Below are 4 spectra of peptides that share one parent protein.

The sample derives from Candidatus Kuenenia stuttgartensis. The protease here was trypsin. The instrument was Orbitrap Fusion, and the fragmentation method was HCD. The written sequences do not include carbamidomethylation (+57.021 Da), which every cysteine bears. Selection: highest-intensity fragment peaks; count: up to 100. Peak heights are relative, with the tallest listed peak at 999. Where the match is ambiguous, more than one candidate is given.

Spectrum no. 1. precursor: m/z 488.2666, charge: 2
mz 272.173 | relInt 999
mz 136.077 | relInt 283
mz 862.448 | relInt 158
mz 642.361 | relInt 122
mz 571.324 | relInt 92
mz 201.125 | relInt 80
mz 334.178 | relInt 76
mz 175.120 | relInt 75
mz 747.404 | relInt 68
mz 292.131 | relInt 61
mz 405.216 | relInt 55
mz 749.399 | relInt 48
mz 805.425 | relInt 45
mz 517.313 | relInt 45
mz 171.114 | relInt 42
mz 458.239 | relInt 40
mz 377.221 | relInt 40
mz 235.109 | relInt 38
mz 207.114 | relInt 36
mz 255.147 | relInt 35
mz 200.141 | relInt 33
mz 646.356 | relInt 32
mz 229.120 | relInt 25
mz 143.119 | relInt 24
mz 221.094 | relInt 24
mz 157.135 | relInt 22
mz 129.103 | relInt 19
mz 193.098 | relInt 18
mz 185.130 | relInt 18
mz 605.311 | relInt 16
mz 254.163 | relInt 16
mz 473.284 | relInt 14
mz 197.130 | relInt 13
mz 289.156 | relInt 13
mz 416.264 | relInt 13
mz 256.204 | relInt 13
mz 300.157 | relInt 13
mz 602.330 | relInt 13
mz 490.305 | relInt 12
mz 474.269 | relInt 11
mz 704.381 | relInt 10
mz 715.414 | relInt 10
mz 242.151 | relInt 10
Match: IGYAIADPR
Match confidence: confident, 99%
Alternative assignments: none
Annotation: 175.120 y1, 272.173 y2, 458.239 y4, 571.324 y5, 642.361 y6, 805.425 y7, 862.448 y8, 171.114 b2, 334.178 b3, 405.216 b4, 254.163 y2-H2O, 255.147 y2-NH3, 143.119 a2, 377.221 a4, 157.135 int. AI-CO, 185.130 int. AI, 193.098 int. GY-CO, 207.114 int. YA-CO, 221.094 int. GY, 235.109 int. YA, 292.131 int. GYA, 300.157 int. IAD, 136.077 Imm-Y

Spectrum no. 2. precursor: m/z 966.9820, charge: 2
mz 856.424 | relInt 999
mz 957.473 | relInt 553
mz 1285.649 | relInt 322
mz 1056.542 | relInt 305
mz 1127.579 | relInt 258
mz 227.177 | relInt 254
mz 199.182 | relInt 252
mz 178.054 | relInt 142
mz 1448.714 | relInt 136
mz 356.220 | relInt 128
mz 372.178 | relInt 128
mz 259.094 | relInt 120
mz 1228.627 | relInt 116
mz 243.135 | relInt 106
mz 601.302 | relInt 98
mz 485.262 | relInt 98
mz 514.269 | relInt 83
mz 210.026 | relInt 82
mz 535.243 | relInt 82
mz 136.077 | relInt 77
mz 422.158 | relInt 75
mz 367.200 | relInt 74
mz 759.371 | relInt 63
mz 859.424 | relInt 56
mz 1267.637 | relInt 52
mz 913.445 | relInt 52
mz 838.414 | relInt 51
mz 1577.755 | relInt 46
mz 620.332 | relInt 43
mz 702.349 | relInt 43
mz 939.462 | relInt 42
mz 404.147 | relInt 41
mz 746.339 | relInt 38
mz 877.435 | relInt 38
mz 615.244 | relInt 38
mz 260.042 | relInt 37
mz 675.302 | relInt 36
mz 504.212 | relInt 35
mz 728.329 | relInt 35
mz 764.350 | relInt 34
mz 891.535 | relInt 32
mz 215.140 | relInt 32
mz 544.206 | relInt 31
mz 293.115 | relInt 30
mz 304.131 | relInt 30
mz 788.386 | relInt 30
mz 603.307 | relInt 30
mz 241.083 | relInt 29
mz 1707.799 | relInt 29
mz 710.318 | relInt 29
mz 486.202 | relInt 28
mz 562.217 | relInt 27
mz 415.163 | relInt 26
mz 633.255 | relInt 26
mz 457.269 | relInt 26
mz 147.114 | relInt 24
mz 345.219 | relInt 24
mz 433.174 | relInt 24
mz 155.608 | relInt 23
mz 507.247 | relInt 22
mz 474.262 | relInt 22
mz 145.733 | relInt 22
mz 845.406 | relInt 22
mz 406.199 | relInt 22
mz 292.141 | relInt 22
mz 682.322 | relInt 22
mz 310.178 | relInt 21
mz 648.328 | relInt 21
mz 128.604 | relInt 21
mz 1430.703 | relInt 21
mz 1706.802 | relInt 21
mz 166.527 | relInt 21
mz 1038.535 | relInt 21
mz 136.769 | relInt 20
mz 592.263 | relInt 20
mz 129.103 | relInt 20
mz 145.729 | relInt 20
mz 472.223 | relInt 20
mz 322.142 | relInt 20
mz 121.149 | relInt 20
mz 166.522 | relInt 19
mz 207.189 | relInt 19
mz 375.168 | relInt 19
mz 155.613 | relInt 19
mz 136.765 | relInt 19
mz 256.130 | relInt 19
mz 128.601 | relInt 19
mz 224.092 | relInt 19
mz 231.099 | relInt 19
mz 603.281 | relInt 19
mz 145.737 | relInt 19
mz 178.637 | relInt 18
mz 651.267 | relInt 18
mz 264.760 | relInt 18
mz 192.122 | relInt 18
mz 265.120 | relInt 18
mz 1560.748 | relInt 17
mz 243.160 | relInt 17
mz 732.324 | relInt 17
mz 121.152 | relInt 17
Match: ILEEYGTAVTPGTSFGYK
Match confidence: confident, 99%
Alternative assignments: none
Annotation: 147.114 y1, 310.178 y2, 367.200 y3, 514.269 y4, 601.302 y5, 702.349 y6, 759.371 y7, 856.424 y8, 957.473 y9, 1056.542 y10, 1127.579 y11, 1228.627 y12, 1285.649 y13, 1448.714 y14, 1577.755 y15, 1706.802 y16, 227.177 b2, 356.220 b3, 485.262 b4, 648.328 b5, 877.435 b8, 129.103 y1-H2O, 838.414 y8-H2O, 939.462 y9-H2O, 1038.535 y10-H2O, 1267.637 y13-H2O, 1430.703 y14-H2O, 788.386 b7-H2O, 859.424 b8-H2O, 199.182 a2, 457.269 a4, 620.332 a5, 215.140 int. LE-CO, 231.099 int. EE-CO, 241.083 int. EE-H2O, 243.135 int. LE, 256.130 int. TPG, 259.094 int. EE, 265.120 int. EY-CO, 293.115 int. EY, 304.131 int. YGT-H2O, 322.142 int. YGT, 372.178 int. LEE, 404.147 int. EEY-H2O, 422.158 int. EEY, 535.243 int. LEEY, 136.077 Imm-Y, 1707.799 y16 iso1

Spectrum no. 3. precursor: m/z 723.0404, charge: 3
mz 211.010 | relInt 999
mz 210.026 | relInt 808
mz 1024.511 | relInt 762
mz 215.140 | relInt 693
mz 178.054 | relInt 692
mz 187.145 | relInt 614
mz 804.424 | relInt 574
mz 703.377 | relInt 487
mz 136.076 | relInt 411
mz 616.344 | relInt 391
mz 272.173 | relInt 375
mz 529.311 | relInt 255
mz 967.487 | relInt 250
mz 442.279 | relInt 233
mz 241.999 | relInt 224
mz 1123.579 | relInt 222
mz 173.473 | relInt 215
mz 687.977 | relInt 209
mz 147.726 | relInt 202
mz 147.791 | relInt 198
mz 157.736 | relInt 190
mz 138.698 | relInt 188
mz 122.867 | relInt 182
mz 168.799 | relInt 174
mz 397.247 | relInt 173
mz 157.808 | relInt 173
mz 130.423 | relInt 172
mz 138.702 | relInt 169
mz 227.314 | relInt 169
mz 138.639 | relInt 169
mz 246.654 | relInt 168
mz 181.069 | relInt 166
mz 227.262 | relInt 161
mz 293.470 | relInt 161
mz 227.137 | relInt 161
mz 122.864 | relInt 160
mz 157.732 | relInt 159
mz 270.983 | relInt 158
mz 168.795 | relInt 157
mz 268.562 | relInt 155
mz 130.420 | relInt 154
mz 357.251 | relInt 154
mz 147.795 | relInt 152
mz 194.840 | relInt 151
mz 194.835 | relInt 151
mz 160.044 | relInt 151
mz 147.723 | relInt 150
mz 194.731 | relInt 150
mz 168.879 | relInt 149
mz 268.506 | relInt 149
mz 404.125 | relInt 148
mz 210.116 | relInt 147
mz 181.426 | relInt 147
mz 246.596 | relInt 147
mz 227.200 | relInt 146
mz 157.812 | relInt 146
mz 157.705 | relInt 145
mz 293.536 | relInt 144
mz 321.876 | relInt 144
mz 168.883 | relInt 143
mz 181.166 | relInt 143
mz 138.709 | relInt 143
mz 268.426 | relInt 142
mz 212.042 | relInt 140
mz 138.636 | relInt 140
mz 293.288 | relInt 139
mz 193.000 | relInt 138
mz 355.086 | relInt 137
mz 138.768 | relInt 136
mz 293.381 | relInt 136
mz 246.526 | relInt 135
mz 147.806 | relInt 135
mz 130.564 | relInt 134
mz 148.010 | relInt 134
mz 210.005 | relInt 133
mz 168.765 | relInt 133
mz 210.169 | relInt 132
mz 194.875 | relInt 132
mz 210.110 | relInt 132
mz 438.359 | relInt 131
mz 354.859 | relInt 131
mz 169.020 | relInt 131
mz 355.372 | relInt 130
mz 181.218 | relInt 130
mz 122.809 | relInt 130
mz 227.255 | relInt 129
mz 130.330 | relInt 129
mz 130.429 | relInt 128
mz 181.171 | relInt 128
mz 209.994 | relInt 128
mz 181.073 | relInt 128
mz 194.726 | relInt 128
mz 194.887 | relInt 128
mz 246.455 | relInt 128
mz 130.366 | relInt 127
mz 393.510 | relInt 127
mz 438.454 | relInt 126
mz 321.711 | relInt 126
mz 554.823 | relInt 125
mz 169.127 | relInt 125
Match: TIISLLNCEVGYTSSSGLPR
Match confidence: confident, 99%
Alternative assignments: none
Annotation: 272.173 y2, 442.279 y4, 529.311 y5, 616.344 y6, 703.377 y7, 804.424 y8, 967.487 y9, 1024.511 y10, 1123.579 y11, 215.140 b2, 397.247 b4-H2O, 187.145 a2, 404.125 int. NCE, 136.076 Imm-Y

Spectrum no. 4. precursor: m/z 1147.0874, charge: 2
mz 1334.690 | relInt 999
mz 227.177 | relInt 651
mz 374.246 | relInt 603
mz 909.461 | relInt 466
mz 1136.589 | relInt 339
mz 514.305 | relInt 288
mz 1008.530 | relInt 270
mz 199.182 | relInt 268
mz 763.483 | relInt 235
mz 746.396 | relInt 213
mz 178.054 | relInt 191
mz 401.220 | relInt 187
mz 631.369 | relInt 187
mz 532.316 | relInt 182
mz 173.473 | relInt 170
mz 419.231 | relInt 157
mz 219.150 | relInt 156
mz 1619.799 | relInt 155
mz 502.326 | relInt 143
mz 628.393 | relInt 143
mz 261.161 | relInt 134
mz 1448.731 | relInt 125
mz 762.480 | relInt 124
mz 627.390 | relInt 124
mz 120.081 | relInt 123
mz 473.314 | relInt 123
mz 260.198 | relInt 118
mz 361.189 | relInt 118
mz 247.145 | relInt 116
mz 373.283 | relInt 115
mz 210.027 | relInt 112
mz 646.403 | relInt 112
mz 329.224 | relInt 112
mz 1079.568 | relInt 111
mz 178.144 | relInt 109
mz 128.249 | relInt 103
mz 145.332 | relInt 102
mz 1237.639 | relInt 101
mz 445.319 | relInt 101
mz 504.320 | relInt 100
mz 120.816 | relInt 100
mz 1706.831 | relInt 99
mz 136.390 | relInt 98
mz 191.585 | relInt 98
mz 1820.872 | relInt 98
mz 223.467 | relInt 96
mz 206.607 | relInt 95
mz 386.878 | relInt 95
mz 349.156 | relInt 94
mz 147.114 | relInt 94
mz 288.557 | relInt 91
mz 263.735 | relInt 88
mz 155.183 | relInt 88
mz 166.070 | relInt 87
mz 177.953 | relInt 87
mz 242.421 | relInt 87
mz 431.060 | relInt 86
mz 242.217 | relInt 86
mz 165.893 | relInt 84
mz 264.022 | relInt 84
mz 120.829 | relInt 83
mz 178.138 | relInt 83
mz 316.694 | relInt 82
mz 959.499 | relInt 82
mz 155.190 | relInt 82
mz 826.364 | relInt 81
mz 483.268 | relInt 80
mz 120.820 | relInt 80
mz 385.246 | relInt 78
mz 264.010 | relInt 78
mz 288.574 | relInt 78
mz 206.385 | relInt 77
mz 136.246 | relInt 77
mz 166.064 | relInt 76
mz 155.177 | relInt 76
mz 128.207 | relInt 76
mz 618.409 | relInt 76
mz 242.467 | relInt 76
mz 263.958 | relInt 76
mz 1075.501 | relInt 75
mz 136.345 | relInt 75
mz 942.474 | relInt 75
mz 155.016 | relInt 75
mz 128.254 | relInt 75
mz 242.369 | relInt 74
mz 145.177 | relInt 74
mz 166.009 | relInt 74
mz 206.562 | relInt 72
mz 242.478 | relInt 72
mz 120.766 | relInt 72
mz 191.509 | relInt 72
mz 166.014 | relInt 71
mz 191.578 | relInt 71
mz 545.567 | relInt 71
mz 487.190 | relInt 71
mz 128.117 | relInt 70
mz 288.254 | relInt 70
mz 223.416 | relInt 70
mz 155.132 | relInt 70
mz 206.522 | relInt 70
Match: IIFVNSGNNPTGAVYDEELLK
Match confidence: confident, 99%
Alternative assignments: none
Annotation: 147.114 y1, 260.198 y2, 373.283 y3, 502.326 y4, 631.369 y5, 746.396 y6, 909.461 y7, 1008.530 y8, 1079.568 y9, 1136.589 y10, 1237.639 y11, 1334.690 y12, 1448.731 y13, 1619.799 y15, 1706.831 y16, 1820.872 y17, 227.177 b2, 374.246 b3, 473.314 b4, 959.499 b9, 942.474 b9-NH3, 199.182 a2, 445.319 a4, 219.150 int. FV-CO, 247.145 int. FV, 261.161 int. IF, 361.189 int. FVN, 120.081 Imm-F

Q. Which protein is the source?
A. Putative aspartate transaminase (KsCSTR_47660, A0A6G7GXV2, Kuenenia stuttgartiensis).

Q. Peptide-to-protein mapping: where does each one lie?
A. TIISLLNCEVGYTSSSGLPR (59-78), IIFVNSGNNPTGAVYDEELLK (172-192), IGYAIADPR (248-256), ILEEYGTAVTPGTSFGYK (344-361).

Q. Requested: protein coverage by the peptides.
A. They account for 68 of the protein's 399 residues (17%).